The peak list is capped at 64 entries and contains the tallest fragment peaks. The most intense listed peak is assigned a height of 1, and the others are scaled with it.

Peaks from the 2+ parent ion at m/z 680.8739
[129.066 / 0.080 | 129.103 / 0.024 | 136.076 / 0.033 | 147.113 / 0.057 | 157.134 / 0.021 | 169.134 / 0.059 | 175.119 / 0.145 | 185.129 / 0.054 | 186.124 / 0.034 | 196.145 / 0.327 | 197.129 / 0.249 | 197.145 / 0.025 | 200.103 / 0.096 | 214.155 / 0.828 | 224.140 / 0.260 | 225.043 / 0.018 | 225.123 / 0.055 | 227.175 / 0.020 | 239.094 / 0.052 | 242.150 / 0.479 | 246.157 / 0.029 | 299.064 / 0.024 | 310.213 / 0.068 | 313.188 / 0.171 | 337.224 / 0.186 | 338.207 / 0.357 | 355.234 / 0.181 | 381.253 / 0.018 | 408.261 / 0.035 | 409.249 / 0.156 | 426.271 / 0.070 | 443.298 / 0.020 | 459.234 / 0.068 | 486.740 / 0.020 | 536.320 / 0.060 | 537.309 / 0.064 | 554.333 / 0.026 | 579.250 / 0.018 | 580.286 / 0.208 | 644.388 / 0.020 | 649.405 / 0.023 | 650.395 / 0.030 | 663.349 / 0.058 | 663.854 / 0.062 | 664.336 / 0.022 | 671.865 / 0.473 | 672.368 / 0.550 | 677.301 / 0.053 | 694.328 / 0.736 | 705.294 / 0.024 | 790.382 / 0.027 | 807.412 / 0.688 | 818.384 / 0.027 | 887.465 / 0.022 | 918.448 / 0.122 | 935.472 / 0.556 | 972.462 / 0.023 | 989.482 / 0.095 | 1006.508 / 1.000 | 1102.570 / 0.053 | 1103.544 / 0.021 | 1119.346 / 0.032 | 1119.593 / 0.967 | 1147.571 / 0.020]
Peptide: QIIAQINGNYAR
ID confidence: 99%
Chemical formula: C59H97N19O18 | Calculated monoisotopic mass: 1359.7259 Da | Mass error: +5.4 ppm | Share of listed intensity explained: 86% | Protein match: V-set and immunoglobulin domain-containing protein 4 (VSIG4, Q9Y279) | Location: 368-379 | Order taken from the database: Q1-I2, G8-Y10
Identified fragments: 136.076 -> immonium Y | 157.134 -> internal IA-CO | 175.119 -> y1 | 185.129 -> internal IA | 200.103 -> internal AQ | 214.155 -> a2 | 224.140 -> b2-H2O | 225.123 -> b2-NH3 | 227.175 -> internal II | 242.150 -> b2 | 246.157 -> y2 | 313.188 -> internal IAQ | 337.224 -> b3-H2O | 338.207 -> b3-NH3 | 355.234 -> b3 | 408.261 -> b4-H2O | 409.249 -> b4-NH3 | 426.271 -> b4 | 536.320 -> b5-H2O | 537.309 -> b5-NH3 | 554.333 -> b5 | 580.286 -> y5 | 649.405 -> b6-H2O | 650.395 -> b6-NH3 | 671.865 -> precursor-H2O(2+) | 672.368 -> precursor-H2O(2+) iso1 | 677.301 -> y6-NH3 | 694.328 -> y6 | 790.382 -> y7-NH3 | 807.412 -> y7 | 918.448 -> y8-NH3 | 935.472 -> y8 | 989.482 -> y9-NH3 | 1006.508 -> y9 | 1102.570 -> y10-NH3 | 1119.593 -> y10

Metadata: Organism(s): Homo sapiens. The fragments were produced by HCD.